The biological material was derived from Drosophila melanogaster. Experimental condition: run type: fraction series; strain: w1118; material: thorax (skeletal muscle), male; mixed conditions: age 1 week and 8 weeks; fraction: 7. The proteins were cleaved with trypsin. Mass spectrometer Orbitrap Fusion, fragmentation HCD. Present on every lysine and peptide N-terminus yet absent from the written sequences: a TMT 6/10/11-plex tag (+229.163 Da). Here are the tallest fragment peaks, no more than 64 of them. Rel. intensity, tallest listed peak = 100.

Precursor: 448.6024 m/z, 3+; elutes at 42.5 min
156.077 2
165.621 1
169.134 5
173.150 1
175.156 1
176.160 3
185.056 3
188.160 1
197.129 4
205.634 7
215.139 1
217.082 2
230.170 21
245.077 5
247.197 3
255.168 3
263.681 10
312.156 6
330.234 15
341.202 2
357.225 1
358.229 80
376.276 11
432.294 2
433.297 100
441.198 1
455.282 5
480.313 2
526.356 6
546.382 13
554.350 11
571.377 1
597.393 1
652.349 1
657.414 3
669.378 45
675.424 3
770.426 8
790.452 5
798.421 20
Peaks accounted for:
433.297,y2
358.229,b1
669.378,b4
230.170,intact tag
798.421,b5
330.234,a1
546.382,y3
554.350,b3
376.276,y1
770.426,a5
312.156,internal PVD
526.356,a3
245.077,internal DE
455.282,b2
790.452,y5
169.134,internal PV-CO
197.129,internal PV
675.424,y4
657.414,y4-H2O
217.082,internal DE-CO
652.349,b4-NH3
441.198,internal PVDE
First choice: QPVDEIGK
Match confidence: 99%
Lower-ranked matches: none
Molecular formula: C54[13C]8H104N12[15N]2O18
Calculated monoisotopic mass: 1342.7862 Da
Precursor mass error: -0.6 ppm
Cleavages seen: 7 of 7
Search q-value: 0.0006
From protein: Cysteine desulfurase, mitochondrial (Nfs1, Q9VKD3)
Location: 218-225
Organism: Drosophila melanogaster
Measured neutral mass: 1342.785 Da
Residues whose order the peaks leave open: none